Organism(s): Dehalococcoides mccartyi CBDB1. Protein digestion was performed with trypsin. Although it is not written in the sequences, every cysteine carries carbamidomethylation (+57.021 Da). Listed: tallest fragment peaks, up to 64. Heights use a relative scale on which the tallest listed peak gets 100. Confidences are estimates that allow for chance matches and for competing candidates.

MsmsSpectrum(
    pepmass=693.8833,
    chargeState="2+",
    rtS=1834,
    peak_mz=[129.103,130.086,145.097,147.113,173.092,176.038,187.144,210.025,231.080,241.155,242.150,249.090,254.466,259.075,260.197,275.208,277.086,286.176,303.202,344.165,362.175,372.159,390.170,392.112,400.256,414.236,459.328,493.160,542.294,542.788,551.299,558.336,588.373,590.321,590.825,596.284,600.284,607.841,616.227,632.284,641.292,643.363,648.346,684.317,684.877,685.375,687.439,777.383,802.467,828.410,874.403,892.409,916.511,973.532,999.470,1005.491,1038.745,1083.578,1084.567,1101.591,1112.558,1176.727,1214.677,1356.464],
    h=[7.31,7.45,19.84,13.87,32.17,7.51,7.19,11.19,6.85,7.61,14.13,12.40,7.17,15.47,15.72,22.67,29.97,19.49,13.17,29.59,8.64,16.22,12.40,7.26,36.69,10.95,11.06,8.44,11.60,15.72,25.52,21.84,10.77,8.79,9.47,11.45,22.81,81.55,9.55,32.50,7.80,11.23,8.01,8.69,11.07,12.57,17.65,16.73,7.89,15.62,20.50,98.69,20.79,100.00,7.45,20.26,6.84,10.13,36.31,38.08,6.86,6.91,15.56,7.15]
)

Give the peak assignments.
y1+ 147.113; y2+ 275.208; y4+ 459.328; y5+ 588.373; y6+ 687.439; y7+ 802.467; y8+ 916.511; y9+ 973.532; y10+ 1101.591; y10++ 551.299; y11+ 1214.677; y11++ 607.841; y12++ 643.363; b2+ 173.092; b3+ 286.176; b4+ 414.236; b10+ 999.470; b11+ 1112.558; y1-H2O+ 129.103; y1-NH3+ 130.086; y10-H2O+ 1083.578; y10-NH3+ 1084.567; y10-H2O++ 542.294; y10-NH3++ 542.788; a2+ 145.097; precursor-H2O++ 684.877; precursor-NH3++ 685.375; LQ internal 242.150

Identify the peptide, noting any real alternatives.
TALQGNDVEAIKK (prob. 99%)

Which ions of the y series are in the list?
y1, y2, y4, y5, y6, y7, y8, y9, y10, y11 and y12.

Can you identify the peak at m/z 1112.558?
At m/z 1112.558 the ion is b11+, which denotes the first 11 residues (TALQGNDVEAI), charge 1+.

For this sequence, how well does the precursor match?
Calculation gives m/z 693.8830, hence an error of +0.4 ppm.

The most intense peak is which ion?
At m/z 973.532: y9+, corresponding to the last 9 residues (GNDVEAIKK), charge 1+.